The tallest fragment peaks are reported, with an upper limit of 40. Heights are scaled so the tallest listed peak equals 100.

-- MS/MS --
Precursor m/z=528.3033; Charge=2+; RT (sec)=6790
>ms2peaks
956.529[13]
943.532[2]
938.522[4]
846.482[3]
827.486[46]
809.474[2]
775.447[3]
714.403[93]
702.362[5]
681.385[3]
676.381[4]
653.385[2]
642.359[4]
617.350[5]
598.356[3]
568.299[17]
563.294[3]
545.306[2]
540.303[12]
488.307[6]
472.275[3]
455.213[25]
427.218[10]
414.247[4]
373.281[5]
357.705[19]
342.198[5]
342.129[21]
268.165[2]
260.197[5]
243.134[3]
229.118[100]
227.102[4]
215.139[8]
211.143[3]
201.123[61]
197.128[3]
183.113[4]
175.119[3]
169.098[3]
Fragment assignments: 201.123 a2 | 211.143 internal-LP | 215.139 internal-EL-CO | 227.102 internal-PE | 229.118 b2 | 243.134 internal-EL | 260.197 y2 | 342.129 internal-PED | 342.198 b3 | 357.705 y6 2+ | 373.281 y3 | 414.247 y7 2+ | 455.213 internal-LPED | 488.307 y4 | 540.303 a5 | 568.299 b5 | 617.350 y5 | 714.403 y6 | 809.474 y7-H2O | 827.486 y7 | 938.522 y8-H2O | 956.529 y8
Sequences that fit:
  VELPEDILK (99%)
Mods: none
Backbone bonds with an ion: 7 of 8
Taxon: Aquifex aeolicus
Measured neutral mass: 1054.592 Da

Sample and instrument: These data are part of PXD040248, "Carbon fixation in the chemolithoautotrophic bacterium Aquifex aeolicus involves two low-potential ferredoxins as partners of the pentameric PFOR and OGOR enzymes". The biological source of the sample is Aquifex aeolicus. Sample conditions: strain: VF5; material: cells; medium: SME mineral medium with thiosulfate under H2/CO2; time: late exponential phase; extract: total protein extract (5% SDS), S-Trap digestion. Peptides were generated by digestion with trypsin. MS/MS on Q Exactive, fragmentation by HCD.